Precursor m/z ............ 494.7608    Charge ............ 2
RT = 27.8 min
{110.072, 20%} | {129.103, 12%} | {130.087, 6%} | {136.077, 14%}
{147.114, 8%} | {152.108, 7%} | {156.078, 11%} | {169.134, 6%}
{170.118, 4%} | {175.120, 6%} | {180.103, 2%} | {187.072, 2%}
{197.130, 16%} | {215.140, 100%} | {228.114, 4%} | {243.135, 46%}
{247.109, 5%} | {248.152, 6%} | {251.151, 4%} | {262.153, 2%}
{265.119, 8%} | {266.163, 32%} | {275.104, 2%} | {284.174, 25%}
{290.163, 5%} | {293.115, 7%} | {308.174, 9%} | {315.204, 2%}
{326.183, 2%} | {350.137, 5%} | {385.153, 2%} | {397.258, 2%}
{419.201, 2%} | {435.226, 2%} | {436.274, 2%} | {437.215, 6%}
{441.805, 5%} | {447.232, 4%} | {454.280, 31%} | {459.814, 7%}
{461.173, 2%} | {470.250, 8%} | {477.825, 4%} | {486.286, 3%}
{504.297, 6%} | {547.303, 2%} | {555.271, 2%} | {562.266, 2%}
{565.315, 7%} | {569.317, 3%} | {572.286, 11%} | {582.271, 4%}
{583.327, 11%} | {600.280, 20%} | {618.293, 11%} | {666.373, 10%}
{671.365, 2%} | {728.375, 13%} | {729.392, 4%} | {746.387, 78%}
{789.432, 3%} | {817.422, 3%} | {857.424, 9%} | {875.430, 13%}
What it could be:
1. LEYEGLHK [almost certain]
Modified residues: none | Chemical formula: C45H69N11O14 | Calculated monoisotopic mass: 987.5025 Da | Error: +4.5 ppm | Share of listed intensity explained: 70% | Neutral mass: 987.507 Da | Residues whose order the peaks leave open: none
Annotation: {"imm(H)": 110.072, "y1-H2O": 129.103, "y1-NH3": 130.087, "imm(Y)": 136.077, "y1": 147.114, "internal-EG": 187.072, "a2": 215.140, "b2": 243.135, "internal-LH": 251.151, "internal-EY-CO": 265.119, "y2-H2O": 266.163, "internal-EY-H2O": 275.104, "y2": 284.174, "internal-EY": 293.115, "internal-GLH": 308.174, "internal-YEG": 350.137, "y3": 397.258, "internal-EGLH": 437.215, "y4": 454.280, "y5-H2O": 565.315, "y5": 583.327, "y6-H2O": 728.375, "y6": 746.387, "y7-H2O": 857.424, "y7": 875.430}

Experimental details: Species: Homo sapiens. The digestion used trypsin. Fragment ions were generated by HCD.